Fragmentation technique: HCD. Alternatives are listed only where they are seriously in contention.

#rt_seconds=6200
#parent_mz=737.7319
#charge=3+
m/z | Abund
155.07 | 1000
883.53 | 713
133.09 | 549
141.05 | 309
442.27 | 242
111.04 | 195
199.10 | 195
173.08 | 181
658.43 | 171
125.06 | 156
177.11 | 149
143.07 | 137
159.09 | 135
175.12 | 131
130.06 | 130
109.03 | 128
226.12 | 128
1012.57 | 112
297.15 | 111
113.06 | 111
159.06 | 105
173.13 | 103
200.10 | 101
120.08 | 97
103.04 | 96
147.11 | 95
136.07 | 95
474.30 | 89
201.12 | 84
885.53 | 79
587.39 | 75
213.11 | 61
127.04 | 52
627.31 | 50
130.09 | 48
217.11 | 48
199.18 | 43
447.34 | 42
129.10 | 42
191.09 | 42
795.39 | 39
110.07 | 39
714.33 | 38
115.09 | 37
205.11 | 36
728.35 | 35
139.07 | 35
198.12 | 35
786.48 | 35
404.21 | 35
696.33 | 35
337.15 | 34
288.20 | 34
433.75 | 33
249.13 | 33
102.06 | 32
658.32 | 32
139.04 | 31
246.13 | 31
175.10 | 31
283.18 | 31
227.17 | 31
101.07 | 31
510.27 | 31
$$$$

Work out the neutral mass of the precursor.
Using (m/z − 1.00728) × 3, the mass is 2210.174 Da.

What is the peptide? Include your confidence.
{"AAGAAEGVSVWSLEPQALSVLR": "very high"}

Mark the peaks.
m/z 883.53: y8
m/z 442.27: y8^2
m/z 658.43: y6
m/z 159.09: immonium W
m/z 175.12: y1
m/z 1012.57: y9
m/z 297.15: internal PQA
m/z 200.10: b3
m/z 474.30: y4
m/z 587.39: y5
m/z 627.31: b8
m/z 795.39: b10-H2O
m/z 714.33: b9
m/z 115.09: a2
m/z 786.48: y7
m/z 696.33: b9-H2O
m/z 288.20: y2
m/z 433.75: y8-NH3^2
m/z 102.06: immonium E
m/z 101.07: immonium Q

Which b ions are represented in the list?
b3, b8 and b9.